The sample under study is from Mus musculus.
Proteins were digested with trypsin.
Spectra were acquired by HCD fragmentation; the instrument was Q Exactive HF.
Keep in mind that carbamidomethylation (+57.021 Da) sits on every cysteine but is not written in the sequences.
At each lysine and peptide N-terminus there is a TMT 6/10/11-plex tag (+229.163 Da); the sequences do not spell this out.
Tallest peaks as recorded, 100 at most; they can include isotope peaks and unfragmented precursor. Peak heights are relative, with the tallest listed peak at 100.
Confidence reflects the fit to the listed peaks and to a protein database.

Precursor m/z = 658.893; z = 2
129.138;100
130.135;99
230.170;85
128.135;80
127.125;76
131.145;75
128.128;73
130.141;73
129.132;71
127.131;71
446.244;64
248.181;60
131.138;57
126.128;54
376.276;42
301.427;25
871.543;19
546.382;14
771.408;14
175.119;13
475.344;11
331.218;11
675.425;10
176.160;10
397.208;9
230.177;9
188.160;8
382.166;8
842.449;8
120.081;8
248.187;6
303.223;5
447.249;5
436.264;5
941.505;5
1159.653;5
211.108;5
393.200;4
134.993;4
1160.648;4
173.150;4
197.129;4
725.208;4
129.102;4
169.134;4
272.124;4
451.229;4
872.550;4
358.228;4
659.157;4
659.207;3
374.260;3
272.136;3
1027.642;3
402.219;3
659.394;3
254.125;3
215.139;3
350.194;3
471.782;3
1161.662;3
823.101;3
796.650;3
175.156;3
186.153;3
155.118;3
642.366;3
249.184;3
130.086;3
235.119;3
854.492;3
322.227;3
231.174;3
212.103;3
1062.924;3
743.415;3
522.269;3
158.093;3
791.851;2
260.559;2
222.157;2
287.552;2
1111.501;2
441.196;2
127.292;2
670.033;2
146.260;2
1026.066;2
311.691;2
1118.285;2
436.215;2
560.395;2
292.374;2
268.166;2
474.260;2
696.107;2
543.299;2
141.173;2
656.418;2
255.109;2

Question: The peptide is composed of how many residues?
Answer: The peptide has 8 residues.

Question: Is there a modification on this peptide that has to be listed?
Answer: No.

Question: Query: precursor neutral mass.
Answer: 1315.771 Da, i.e. (m/z − 1.00728) × 2.

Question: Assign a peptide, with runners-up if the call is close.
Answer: TDPVEAVK (confidence 99%)

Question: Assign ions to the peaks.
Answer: 126.128 -> reporter ion | 127.125 -> reporter ion | 127.131 -> reporter ion | 128.128 -> reporter ion | 128.135 -> reporter ion | 129.132 -> reporter ion | 129.138 -> reporter ion | 130.135 -> reporter ion | 130.141 -> reporter ion | 131.138 -> reporter ion | 131.145 -> reporter ion | 230.170 -> tag ion | 231.174 -> tag ion isotope | 303.223 -> a1 | 331.218 -> b1 | 376.276 -> y1 | 397.208 -> int(PVEA) | 441.196 -> int(DPVE) | 446.244 -> b2 | 447.249 -> b2 isotope | 475.344 -> y2 | 543.299 -> b3 | 546.382 -> y3 | 642.366 -> b4 | 675.425 -> y4 | 743.415 -> a5 | 771.408 -> b5 | 842.449 -> b6 | 871.543 -> y6 | 872.550 -> y6 isotope

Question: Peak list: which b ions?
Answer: b1, b2, b3, b4, b5 and b6.

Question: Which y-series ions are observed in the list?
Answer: y1, y2, y3, y4 and y6.

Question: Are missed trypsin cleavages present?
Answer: No, none.

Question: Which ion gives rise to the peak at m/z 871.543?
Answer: The peak at m/z 871.543 is assigned to y6, which represents the last 6 residues (PVEAVK), charge 1+.